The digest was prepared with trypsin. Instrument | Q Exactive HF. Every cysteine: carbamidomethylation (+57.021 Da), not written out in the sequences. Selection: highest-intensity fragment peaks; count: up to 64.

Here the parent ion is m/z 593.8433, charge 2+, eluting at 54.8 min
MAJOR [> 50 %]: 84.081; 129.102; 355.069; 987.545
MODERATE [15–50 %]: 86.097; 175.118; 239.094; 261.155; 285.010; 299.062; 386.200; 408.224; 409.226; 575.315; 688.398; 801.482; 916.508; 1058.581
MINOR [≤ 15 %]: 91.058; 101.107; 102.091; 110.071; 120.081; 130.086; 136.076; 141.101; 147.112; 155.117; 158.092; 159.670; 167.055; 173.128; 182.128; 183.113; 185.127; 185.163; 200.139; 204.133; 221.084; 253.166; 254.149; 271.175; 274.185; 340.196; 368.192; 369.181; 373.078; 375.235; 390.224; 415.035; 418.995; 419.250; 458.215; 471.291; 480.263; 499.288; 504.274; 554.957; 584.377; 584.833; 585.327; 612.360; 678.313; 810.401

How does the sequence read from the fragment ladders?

The precursor appears at m/z 593.8433 with charge 2+; its neutral mass is 1185.672 Da.

y ladder from the C-terminus, baseline water + proton = 19.018:
y1 175.118: +156.100 = R
y2 274.185: +99.067 = V
y3 375.235: +101.050 = T
y4 504.274: +129.039 = E
y5 575.315: +71.041 = A
y6 688.398: +113.083 = L/I
y7 801.482: +113.084 = L/I
y8 916.508: +115.026 = D
y9 987.545: +71.037 = A
y10 1058.581: +71.036 = A
Delta (MH+ - last y): 128.10 = K

b ions: N-terminus first, starting mass one proton (1.007):
b2 200.139: +199.132 = a gap consistent with A + K
b3 271.175: +71.036 = A
b4 386.200: +115.025 = D
b5 499.288: +113.088 = L/I

The peptide that matches is KAADIIAETVR, with a calculated mass of 1185.672 Da. The masses do not tell L from I, so that choice is not read from the ladders.

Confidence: high
Fragment annotation:
immonium K-NH3	84.081
immonium L/I	86.097
a1+	101.107
y1-NH3+	158.092
y1+	175.118
b2-H2O+	182.128
b2-NH3+	183.113
internal IA	185.127
b2+	200.139
b3-H2O+	253.166
b3-NH3+	254.149
b3+	271.175
y2+	274.185
b4-H2O+	368.192
b4-NH3+	369.181
y3+	375.235
b4+	386.200
a5+	471.291
b5+	499.288
y4+	504.274
y5+	575.315
precursor-H2O++	584.833
precursor-NH3++	585.327
y6+	688.398
y7+	801.482
y8+	916.508
y9+	987.545
y10+	1058.581